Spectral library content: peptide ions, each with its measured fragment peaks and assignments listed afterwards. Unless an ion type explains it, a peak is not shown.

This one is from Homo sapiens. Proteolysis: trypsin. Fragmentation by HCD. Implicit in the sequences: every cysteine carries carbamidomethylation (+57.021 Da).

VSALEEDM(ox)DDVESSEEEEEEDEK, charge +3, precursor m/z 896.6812
129.10/100.00 y1-H2O;
147.11/62.85 y1;
102.06/57.65 imm E;
258.14/44.11 b3;
1121.43/42.98 b10;
1036.39/37.91 y8;
240.13/37.81 b3-H2O;
649.27/36.92 y5;
276.15/36.68 y2;
130.09/34.60 y1-NH3;
907.35/34.16 y7;
520.23/28.17 y4;
1252.46/26.63 y10;
778.31/25.59 y6;
391.18/24.36 y3;
169.10/22.82 b2-H2O;
187.11/19.82 b2;
493.12/19.19 internal DM(ox)DD;
631.26/19.15 y5-H2O;
500.27/17.89 b5;
502.22/11.24 y4-H2O;
1165.44/11.19 y9
Confidence in the match: 99%